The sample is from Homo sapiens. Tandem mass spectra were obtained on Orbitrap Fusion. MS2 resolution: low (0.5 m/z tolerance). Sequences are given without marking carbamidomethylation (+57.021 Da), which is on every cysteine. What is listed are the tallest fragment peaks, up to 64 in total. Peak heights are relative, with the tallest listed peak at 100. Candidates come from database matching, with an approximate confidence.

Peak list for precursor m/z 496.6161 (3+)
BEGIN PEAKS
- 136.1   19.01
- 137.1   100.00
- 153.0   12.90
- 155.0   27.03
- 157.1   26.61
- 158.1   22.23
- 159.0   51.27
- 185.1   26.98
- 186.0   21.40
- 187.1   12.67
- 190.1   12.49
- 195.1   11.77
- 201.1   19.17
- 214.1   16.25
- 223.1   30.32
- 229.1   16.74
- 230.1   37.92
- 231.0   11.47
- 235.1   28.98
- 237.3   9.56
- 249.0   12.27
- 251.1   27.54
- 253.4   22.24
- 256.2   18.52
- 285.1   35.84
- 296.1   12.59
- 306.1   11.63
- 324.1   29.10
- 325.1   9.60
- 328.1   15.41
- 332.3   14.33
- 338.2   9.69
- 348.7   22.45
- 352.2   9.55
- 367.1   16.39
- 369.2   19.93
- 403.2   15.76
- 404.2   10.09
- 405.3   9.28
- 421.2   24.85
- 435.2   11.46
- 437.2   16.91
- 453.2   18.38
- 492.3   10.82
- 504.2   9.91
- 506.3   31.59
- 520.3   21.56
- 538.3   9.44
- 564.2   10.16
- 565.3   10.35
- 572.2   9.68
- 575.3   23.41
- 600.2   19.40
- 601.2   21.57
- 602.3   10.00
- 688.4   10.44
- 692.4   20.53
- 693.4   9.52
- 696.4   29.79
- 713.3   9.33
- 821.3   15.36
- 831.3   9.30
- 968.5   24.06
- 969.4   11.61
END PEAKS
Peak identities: y1-H2O 137.1, y1 155.0, imm(W) 159.0, y3^2+ 185.1, y2 256.2, y3-NH3 352.2, y3 369.2, b4-H2O 403.2, b4 421.2, y4 506.3, b5 520.3, y5 692.4, y5 isotope 693.4, y6 821.3, y7 968.5, y7 isotope 969.4
Potential peptides:
  K[Label:13C(6)15N(2)]VNAVFEWHITK[Label:13C(6)15N(2)] | 0.99
Modifications: a heavy SILAC label on K1 and a heavy SILAC label on K12
Precursor error: -0.2 ppm
Bond coverage: 8 of 11
Measured neutral mass: 1486.826 Da
Residues whose order the peaks leave open: K1-A4